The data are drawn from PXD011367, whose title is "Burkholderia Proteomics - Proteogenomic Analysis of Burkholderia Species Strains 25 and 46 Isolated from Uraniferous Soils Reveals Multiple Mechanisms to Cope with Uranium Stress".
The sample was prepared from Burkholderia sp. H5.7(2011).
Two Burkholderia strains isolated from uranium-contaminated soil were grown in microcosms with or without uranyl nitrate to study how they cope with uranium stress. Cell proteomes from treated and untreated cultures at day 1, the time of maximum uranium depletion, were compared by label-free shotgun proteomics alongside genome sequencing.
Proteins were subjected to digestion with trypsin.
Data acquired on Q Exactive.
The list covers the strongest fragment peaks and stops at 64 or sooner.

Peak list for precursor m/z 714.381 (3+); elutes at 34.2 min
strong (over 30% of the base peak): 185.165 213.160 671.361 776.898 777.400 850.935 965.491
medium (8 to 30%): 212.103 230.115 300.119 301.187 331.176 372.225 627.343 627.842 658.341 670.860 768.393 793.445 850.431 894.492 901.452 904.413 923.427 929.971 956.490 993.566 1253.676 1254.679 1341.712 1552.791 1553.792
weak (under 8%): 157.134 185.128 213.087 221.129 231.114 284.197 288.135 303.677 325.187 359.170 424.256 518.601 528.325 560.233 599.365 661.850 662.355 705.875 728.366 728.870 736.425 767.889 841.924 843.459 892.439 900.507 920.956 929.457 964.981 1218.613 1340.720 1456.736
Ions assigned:
- y4, 372.225
- y5, 528.325
- y6, 599.365
- y7, 736.425
- y8, 793.445
- y9, 894.492
- y10, 993.566
- y12, 1253.676
- y12^2, 627.343
- y13, 1340.720
- y13^2, 670.860
- y14^2, 728.366
- y15, 1552.791
- y15^2, 776.898
- y16^2, 850.431
- y18^2, 929.457
- y19^2, 964.981
- b2, 213.160
- b3, 284.197
- y13-H2O^2, 661.850
- y15-H2O^2, 767.889
- y15-NH3^2, 768.393
- y16-NH3^2, 841.924
- y17-NH3^2, 892.439
- y18-NH3^2, 920.956
- b5-H2O, 424.256
- a2, 185.165
- int(LA-CO), 157.134
- int(LA), 185.128
- int(AGT-H2O), 212.103
- int(PD), 213.087
- int(AGT), 230.115
- int(PDS), 300.119
- int(PDSPY), 560.233
- y12^2 13C, 627.842
- y13-H2O^2 13C, 662.355
- y14^2 13C, 728.870
- y13 13C, 1341.712
Call: VLAGTFPDSPYVTGHARPGAK
ID confidence: secure
PTMs: none | Calculated mass: 2140.1065 Da | Matched intensity: 54% | Bond coverage: 14 of 20 | Protein match: Outer membrane protein assembly factor BamD (yfiO, A0AA89CDT0) | Observed mass: 2140.121 Da | Stretches of unproven order: V1-L2, G4-T5, P10-Y11, P18-K21